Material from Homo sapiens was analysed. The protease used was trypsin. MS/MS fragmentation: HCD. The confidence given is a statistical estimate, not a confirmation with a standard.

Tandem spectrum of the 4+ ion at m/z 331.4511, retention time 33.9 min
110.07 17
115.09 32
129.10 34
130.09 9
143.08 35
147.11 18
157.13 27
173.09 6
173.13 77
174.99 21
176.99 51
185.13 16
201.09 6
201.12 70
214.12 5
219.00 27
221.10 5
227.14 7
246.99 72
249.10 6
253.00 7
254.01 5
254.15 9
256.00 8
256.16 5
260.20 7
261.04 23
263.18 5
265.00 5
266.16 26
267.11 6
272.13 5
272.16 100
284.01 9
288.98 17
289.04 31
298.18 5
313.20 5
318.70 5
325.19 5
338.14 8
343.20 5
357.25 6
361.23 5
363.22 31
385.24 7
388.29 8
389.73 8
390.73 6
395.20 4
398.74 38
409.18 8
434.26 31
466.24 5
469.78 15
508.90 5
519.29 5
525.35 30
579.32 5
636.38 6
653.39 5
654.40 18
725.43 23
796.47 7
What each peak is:
  147.11 y1
  260.20 y2
  388.29 y3
  525.35 y4
  263.18 y4++
  654.40 y5
  725.43 y6
  363.22 y6++
  796.47 y7
  398.74 y7++
  266.16 y7+++
  434.26 y8++
  469.78 y9++
  201.12 b2
  272.16 b3
  385.24 b4
  129.10 y1-H2O
  130.09 y1-NH3
  636.38 y5-H2O
  318.70 y5-H2O++
  389.73 y7-H2O++
  254.15 b3-H2O
  173.13 a2
  115.09 AA-CO internal
  143.08 AA internal
  157.13 LA-CO internal
  173.09 AE-CO internal
  185.13 LA internal
  201.09 AE internal
  214.12 AAA internal
  249.10 EH-H2O internal
  256.16 ALA internal
  267.11 EH internal
  338.14 AEH internal
  395.20 EHK internal
  409.18 AAEH internal
  466.24 AEHK internal
  110.07 imm H
Assignment: SLALAAAAEHKLK (confidence 0.99)
Error: +2.6 ppm; Intensity explained: 69%; Backbone bonds with an ion: 11 of 12; Source protein: Sperm equatorial segment protein 1 (SPESP1, Q6UW49); Position in protein: 264-276; Order not shown by the fragments: S1-L2